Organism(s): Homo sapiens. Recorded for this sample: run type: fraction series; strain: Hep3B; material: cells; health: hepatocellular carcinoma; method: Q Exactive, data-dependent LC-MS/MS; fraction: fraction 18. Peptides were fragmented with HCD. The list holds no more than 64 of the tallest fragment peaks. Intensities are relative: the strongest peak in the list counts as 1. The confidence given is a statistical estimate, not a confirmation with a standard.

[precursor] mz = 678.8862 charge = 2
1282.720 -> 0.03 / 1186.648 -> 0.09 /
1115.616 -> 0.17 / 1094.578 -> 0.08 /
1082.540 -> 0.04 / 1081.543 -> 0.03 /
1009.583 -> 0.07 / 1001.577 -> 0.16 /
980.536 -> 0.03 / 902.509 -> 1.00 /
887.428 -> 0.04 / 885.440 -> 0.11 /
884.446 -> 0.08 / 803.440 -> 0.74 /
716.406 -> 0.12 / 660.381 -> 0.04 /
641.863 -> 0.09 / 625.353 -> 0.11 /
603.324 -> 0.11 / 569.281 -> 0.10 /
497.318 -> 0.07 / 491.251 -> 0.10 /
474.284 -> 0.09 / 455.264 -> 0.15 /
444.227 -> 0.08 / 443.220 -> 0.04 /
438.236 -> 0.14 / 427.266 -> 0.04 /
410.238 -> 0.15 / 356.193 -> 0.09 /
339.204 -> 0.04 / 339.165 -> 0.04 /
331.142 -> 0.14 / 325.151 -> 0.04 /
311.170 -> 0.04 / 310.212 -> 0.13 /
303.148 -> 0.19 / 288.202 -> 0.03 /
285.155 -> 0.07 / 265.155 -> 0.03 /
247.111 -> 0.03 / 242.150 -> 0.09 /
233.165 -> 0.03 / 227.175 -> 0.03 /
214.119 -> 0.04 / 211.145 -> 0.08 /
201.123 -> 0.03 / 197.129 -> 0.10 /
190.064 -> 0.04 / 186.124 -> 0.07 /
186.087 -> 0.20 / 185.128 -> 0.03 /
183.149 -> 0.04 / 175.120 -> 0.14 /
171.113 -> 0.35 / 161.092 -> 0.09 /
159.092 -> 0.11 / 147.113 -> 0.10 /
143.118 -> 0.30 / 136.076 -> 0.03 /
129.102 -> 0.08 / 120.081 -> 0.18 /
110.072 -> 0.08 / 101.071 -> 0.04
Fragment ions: {"y1+": 175.120, "y2+": 288.202, "y3+": 474.284, "y4+": 603.324, "y5+": 716.406, "y6+": 803.440, "y7+": 902.509, "y8+": 1001.577, "y9+": 1115.616, "y10+": 1186.648, "b2+": 171.113, "b3+": 242.150, "b4+": 356.193, "b5+": 455.264, "y11-NH3+": 1282.720, "y11-NH3++": 641.863, "b4-NH3+": 339.165, "b5-NH3+": 438.236, "a2+": 143.118, "a5+": 427.266, "internal LA": 185.128, "internal AN": 186.087, "internal NV-CO": 186.124, "internal SL": 201.123, "internal NV": 214.119, "internal ANV": 285.155, "immonium W": 159.092}
Candidates, best first:
- GLANVVSLEWLR: very strong
Precursor error: +1.3 ppm | Species: Homo sapiens